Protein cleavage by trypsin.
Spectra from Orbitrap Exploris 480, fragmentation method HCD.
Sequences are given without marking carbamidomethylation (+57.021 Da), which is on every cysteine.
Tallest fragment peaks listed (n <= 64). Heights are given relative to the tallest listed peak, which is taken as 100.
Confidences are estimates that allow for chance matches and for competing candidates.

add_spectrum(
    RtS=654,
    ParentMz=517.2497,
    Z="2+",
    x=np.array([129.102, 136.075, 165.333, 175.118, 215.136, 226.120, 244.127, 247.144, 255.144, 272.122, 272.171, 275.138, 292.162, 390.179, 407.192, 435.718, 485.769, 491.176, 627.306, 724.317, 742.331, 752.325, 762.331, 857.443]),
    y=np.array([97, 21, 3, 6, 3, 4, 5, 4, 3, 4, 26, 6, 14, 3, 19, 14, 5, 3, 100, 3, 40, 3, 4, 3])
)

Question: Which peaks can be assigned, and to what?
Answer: y1 +R 175.118 | y2 +P 272.171 | y5 +PEE 627.306 | y6 +D 742.331 | y7(2+) +K 435.718 | b2 +YK 292.162 | b3 +D 407.192 | b6 +PEE 762.331 | y2-17 255.144 | y6-18 724.317 | b2-17 275.138 | internal KD 244.127 | imm(Y) 136.075

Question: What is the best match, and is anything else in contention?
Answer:
- YKDPEEPR | firm, 99%